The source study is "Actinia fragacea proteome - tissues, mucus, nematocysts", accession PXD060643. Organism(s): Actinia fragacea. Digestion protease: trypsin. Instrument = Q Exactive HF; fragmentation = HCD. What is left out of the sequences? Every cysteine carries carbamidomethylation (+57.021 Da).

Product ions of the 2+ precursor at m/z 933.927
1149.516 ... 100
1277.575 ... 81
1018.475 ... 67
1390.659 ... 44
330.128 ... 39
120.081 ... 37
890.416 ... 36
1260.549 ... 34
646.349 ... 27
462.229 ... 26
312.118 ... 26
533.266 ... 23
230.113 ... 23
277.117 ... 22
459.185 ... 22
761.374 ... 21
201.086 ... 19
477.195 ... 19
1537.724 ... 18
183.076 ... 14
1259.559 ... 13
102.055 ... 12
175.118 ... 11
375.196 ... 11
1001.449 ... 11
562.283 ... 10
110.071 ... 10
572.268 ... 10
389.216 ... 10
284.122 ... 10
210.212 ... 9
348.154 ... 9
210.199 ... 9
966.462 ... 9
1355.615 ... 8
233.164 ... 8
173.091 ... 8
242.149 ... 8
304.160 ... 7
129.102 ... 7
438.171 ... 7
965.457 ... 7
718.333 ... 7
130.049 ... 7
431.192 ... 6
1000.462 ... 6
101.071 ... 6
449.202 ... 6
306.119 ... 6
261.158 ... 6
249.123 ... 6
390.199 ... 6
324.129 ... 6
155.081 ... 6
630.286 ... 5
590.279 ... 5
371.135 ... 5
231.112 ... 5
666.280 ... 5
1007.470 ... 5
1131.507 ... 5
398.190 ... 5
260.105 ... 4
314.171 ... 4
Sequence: EAEFLQMQEDLASAER
Confidence: almost certain
Elemental formula: C78H123N21O30S | Calculated monoisotopic mass: 1865.8465 Da | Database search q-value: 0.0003 | Observed mass: 1865.839 Da | Specificity: one end was not made by the enzyme
Fragment assignments:
| m/z | ion |
|---|---|
| 101.07 | imm. Q |
| 102.06 | a1 |
| 120.08 | imm. F |
| 173.09 | a2 |
| 175.12 | y1 |
| 183.08 | b2-18 |
| 201.09 | b2 |
| 230.11 | int. ASA |
| 233.16 | int. FL-28 |
| 242.15 | int. LQ |
| 249.12 | int. EF-28 |
| 260.11 | int. QM |
| 261.16 | int. FL |
| 277.12 | int. EF |
| 304.16 | y2 |
| 312.12 | b3-18 |
| 330.13 | b3 |
| 348.15 | int. AEF |
| 375.20 | y3 |
| 389.22 | int. FLQ |
| 390.20 | int. EFL |
| 449.20 | a4 |
| 459.19 | b4-18 |
| 462.23 | y4 |
| 477.20 | b4 |
| 533.27 | y5 |
| 562.28 | a5 |
| 572.27 | b5-18 |
| 590.28 | b5 |
| 630.29 | y11-18^2+ |
| 646.35 | y6 |
| 718.33 | b6 |
| 761.37 | y7 |
| 890.42 | y8 |
| 1000.46 | y9-18 |
| 1001.45 | y9-17 |
| 1018.48 | y9 |
| 1131.51 | y10-18 |
| 1149.52 | y10 |
| 1259.56 | y11-18 |
| 1260.55 | y11-17 |
| 1277.58 | y11 |
| 1390.66 | y12 |
| 1537.72 | y13 |